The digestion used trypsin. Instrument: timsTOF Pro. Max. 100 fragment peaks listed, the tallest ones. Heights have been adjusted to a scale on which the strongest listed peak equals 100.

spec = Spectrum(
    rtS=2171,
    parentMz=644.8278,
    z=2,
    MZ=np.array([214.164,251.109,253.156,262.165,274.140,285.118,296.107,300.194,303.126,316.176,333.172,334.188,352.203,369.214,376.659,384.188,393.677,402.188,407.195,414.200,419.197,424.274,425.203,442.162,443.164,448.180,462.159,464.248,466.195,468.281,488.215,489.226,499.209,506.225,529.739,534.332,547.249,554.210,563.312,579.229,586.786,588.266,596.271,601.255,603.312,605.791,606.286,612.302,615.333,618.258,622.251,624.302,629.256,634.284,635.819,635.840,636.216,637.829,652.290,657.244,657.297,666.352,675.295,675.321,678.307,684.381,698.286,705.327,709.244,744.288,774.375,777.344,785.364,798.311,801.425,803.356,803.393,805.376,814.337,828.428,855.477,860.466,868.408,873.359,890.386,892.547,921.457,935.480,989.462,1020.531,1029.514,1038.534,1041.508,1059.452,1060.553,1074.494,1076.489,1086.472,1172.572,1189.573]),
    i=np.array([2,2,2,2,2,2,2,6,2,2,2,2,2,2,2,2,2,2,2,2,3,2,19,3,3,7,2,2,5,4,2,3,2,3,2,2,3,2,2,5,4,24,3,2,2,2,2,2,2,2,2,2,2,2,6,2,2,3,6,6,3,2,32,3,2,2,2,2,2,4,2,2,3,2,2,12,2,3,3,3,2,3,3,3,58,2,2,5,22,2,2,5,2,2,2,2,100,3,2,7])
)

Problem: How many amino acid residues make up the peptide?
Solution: 11 residues in total.

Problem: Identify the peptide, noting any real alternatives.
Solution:
1. VLSVSQSYYDK 99%

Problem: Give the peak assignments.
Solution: {"274.140": "int(SVS)", "300.194": "b3", "407.195": "y3-H2O", "425.203": "y3", "442.162": "int(YYD)", "466.195": "int(SQSY)", "468.281": "b5-H2O", "529.739": "y9-H2O++", "588.266": "y4", "635.819": "precursor-H2O++", "675.295": "y5", "803.356": "y6", "873.359": "y7-NH3", "890.386": "y7", "989.462": "y8", "1059.452": "y9-NH3", "1076.489": "y9", "1189.573": "y10"}

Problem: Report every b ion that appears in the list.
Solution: b3.

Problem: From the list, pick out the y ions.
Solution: y3, y4, y5, y6, y7, y8, y9 and y10.